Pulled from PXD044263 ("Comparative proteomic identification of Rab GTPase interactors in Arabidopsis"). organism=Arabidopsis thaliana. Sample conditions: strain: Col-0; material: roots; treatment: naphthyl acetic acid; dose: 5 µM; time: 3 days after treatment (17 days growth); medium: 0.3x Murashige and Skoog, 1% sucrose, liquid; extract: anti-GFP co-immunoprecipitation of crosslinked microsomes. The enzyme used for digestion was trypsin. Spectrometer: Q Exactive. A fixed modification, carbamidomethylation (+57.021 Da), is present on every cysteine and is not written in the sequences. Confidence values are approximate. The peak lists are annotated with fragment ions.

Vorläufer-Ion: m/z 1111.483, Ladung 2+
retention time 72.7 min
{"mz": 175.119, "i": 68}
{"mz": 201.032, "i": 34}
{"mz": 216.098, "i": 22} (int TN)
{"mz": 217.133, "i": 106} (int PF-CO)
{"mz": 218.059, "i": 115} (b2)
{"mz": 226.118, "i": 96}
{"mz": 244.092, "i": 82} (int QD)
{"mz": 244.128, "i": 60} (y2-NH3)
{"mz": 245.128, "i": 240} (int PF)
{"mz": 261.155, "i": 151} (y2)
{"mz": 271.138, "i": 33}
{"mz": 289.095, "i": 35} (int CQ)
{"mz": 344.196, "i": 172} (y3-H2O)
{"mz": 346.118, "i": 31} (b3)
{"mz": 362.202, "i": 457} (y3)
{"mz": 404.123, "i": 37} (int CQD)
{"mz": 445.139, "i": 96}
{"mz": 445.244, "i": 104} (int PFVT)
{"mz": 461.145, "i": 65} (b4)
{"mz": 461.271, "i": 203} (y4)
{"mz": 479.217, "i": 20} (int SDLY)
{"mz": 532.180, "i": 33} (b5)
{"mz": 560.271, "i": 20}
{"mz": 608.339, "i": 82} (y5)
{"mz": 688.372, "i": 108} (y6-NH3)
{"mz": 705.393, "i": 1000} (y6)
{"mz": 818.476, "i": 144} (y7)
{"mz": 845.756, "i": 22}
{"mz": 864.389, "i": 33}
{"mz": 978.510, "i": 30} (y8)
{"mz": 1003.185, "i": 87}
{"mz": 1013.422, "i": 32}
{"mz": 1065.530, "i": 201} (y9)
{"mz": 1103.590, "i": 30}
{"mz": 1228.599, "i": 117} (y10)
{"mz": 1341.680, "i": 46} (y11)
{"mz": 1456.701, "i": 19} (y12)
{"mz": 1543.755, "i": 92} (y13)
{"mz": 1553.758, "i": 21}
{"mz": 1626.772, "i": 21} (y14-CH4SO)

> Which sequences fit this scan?
GCQDAM(+15.99)SDLYSCLPFVTNK (confidence 99%)

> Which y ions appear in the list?
y2, y3, y4, y5, y6, y7, y8, y9, y10, y11, y12 and y13.